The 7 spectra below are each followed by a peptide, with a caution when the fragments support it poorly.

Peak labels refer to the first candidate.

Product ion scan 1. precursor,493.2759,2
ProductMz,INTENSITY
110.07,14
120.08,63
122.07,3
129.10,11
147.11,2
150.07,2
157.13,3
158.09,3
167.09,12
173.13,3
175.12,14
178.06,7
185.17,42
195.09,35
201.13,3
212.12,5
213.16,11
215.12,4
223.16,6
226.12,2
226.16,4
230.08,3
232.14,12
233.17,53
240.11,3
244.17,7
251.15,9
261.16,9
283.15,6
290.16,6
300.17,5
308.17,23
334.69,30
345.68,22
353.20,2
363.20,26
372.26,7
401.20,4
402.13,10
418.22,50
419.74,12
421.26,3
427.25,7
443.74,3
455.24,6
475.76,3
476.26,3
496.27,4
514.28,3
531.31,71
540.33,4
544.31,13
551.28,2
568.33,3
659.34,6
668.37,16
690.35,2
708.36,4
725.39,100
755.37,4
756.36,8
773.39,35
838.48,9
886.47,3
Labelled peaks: y1 +R 175.12, y2 +G 232.14, y3 +W 418.22, y4 +L 531.31, y5 +H 668.37, y5++ 334.69, y6 +G 725.39, y6++ 363.20, y7 +L 838.48, y7++ 419.74, b2 +FL 261.16, b4 +GH 455.24, b5 +L 568.33, y1-NH3 158.09, y2-NH3 215.12, y3-NH3 401.20, y4-NH3 514.28, y6-NH3 708.36, b3-H2O 300.17, a2 233.17, a4 427.25, a5 540.33, int(GH-CO) 167.09, int(GH) 195.09, int(HL-CO) 223.16, int(HL) 251.15, int(LGH) 308.17, int(LGHL) 421.26, immonium H 110.07, immonium F 120.08
Top candidate: FLGHLWGR
ID confidence: very high, 99%
From protein: Autophagy-related protein 9B (ATG9B, Q674R7)
Taxon: Homo sapiens

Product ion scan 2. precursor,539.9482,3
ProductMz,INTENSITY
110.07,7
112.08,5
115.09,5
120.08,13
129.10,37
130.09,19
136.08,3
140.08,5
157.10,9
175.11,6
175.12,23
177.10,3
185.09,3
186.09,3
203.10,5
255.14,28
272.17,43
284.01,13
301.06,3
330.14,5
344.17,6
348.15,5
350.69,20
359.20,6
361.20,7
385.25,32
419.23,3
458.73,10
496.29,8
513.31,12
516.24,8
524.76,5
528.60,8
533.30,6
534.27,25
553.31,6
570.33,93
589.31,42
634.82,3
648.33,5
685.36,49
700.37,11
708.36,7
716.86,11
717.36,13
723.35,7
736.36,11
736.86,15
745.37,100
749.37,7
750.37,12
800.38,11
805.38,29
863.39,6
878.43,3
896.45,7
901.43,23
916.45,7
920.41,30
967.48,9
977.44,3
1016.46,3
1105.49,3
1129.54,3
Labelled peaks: y1 +R 175.12, y2 +P 272.17, y3 +L 385.25, y4 +Q 513.31, y5 +G 570.33, y6 +D 685.36, y7 +D 800.38, y8 +T 901.43, y9 +D 1016.46, y10 +L 1129.54, y12++ +FR 716.86, y13++ +G 745.37, b6++ 359.20, b9++ +TDD 524.76, y2-NH3 255.14, y4-NH3 496.29, y5-NH3 553.31, y11-NH3++ 634.82, y13-H2O++ 736.36, b6-NH3 700.37, b6-NH3++ 350.69, b8-NH3 916.45, b8-NH3++ 458.73, b9-NH3++ 516.24, prec-NH3+++ 534.27, int(GQ) 186.09, int(GFR) 361.20, immonium F 120.08, y12++ 13C 717.36, y13-H2O++ 13C 736.86
Top candidate: KGFRLDTDDGQLPR
ID confidence: very high, 99%
From protein: Zinc finger protein 707 (ZNF707, Q96C28)
Taxon: Homo sapiens

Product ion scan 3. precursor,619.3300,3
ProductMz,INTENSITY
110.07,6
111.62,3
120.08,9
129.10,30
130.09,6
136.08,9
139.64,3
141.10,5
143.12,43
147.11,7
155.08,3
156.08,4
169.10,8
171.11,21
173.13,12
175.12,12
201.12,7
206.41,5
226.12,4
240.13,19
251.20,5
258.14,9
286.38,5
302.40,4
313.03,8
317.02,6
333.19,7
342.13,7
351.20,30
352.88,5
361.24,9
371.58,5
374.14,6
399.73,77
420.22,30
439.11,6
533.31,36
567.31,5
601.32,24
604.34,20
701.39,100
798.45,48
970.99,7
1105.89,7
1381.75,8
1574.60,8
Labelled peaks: y1 +R 175.12, y3 +GT 333.19, y4 +S 420.22, y5 +L 533.31, y6 +A 604.34, y7 +P 701.39, y7++ 351.20, y8 +P 798.45, y8++ 399.73, b2 +GL 171.11, b3 +S 258.14, b3-H2O 240.13, a2 143.12, int(PA-CO) 141.10, int(PA) 169.10, int(LS-CO) 173.13, int(LS) 201.12
Top candidate: GLSLVDKEN[Deamidated]TPPALSGTR
ID confidence: very high, 99%
From protein: Ribonucleoside-diphosphate reductase subunit M2 (RRM2, P31350)
Taxon: Homo sapiens

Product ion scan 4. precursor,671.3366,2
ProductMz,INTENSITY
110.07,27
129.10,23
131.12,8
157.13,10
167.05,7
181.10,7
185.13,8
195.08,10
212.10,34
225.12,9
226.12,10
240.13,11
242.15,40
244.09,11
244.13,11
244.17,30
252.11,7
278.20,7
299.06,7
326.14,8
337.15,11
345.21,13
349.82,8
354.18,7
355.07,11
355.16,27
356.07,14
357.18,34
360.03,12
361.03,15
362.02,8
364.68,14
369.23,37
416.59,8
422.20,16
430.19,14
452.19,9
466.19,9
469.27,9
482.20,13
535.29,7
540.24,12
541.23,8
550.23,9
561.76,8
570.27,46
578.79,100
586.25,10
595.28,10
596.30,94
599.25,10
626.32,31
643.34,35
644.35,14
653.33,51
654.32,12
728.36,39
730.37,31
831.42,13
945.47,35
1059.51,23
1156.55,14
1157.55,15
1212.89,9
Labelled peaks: y2 +PK 244.17, y4 +PQ 469.27, y6 +SS 643.34, y7 +S 730.37, y8 +T 831.42, y9 +N 945.47, y10 +N 1059.51, y11 +P 1156.55, y11++ 578.79, b2 +AL 185.13, y1-H2O 129.10, y6-NH3 626.32, y7-NH3++ 357.18, y11-NH3++ 570.27, a2 157.13, int(PNN) 326.14, y11 13C 1157.55
Top candidate: ALPNNTSSSPQPK via the M+1 peak
ID confidence: moderate, 65%
Next best: ALPN[Deamidated]NTSSSPQPK [very low, 25%]
Deamidation and a 13C precursor both add about 1 Da.
From protein: Cellular tumor antigen p53 (TP53, P04637)
Taxon: Homo sapiens

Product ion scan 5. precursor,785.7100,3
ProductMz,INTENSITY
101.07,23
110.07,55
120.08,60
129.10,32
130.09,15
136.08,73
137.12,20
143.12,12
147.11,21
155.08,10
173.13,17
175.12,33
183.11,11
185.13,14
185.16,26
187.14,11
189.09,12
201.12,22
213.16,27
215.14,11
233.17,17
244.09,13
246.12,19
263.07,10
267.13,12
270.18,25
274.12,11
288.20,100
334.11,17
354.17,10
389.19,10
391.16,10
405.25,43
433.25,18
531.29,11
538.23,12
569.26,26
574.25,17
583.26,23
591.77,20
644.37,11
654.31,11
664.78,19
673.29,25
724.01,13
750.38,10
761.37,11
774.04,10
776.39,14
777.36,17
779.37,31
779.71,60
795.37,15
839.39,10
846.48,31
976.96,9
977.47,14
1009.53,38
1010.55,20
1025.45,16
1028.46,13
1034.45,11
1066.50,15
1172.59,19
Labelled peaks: y1 +R 175.12, y2 +L 288.20, y4 +QD 531.29, y5 +I 644.37, y7 +TT 846.48, y8 +Y 1009.53, y9 +Y 1172.59, b8 795.37, b11++ +YSH 591.77, b8-H2O 777.36, b8-H2O++ 389.19, b11-NH3++ 583.26, b12-NH3++ 664.78, b18-NH3++ 1025.45, a1 101.07, prec-H2O+++ 779.37, prec-NH3+++ 779.71, int(GP) 155.08, int(TI-CO) 187.14, int(TI) 215.14, int(QD) 244.09, immonium H 110.07, immonium Y 136.08
Top candidate: QGPGPSRDYSHYYTTIQDLR via the M+1 peak
ID confidence: high, 90%
From protein: Keratin, type I cytoskeletal 19 (KRT19, P08727)
Taxon: Homo sapiens

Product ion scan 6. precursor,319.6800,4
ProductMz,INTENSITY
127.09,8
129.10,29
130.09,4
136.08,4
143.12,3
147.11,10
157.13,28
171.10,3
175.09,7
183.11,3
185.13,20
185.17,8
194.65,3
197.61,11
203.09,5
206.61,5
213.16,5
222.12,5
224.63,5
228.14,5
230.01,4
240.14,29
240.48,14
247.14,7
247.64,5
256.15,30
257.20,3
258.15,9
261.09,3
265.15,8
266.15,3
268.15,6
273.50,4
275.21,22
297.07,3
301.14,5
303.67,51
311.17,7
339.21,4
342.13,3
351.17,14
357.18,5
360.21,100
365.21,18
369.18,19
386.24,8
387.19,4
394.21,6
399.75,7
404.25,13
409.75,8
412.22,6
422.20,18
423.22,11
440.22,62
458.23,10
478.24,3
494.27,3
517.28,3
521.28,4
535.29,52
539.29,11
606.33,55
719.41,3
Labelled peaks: y1 +K 147.11, y2 +K 275.21, y3 +E 404.25, y4 +M 535.29, y4++ 268.15, y5 +A 606.33, y5++ 303.67, y6 +L 719.41, y6++ 360.21, y6+++ 240.48, y7++ +V 409.75, y7+++ 273.50, b2 +EK 258.15, b3 +E 387.19, b4 +A 458.23, y1-H2O 129.10, y1-NH3 130.09, y2-H2O 257.20, y3-H2O 386.24, y4-H2O 517.28, b2-H2O 240.14, b3-H2O 369.18, b4-H2O 440.22, b5-H2O 539.29, int(LA-CO) 157.13, int(AM-CO) 175.09, int(LA) 185.13, int(VL-CO) 185.17, int(AM) 203.09, int(VL) 213.16, int(ME) 261.09
Top candidate: EKEAVLAMEKK
ID confidence: very high, 99%
From protein: GTP-binding protein Rit1 (RIT1, Q92963)
Taxon: Homo sapiens

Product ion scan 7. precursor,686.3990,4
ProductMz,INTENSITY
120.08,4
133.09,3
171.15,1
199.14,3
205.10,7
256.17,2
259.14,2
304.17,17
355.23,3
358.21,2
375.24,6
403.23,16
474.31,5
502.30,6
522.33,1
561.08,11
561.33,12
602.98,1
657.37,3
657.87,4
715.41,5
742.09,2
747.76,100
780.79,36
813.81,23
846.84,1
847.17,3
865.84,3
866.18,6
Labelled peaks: y21+++ 715.41, y22+++ +P 747.76, y23+++ +V 780.79, y24+++ +V 813.81, y25+++ +V 846.84, y26+++ +G 865.84, b2 +FG 205.10, b3 +V 304.17, b4 +V 403.23, b5 +V 502.30, a4 375.24, a5 474.31, int(VV-CO) 171.15, int(VV) 199.14, int(GVV) 256.17, int(GVVV) 355.23, immonium F 120.08, y25+++ 13C 847.17, y26+++ 13C 866.18
Top candidate: FGVVVPPAVAGARPELLVVGSRPELGR
ID confidence: low, 60%

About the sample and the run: The origin of the sample is Homo sapiens. The protein sample was treated with trypsin for digestion. The technique used to fragment the peptides was HCD.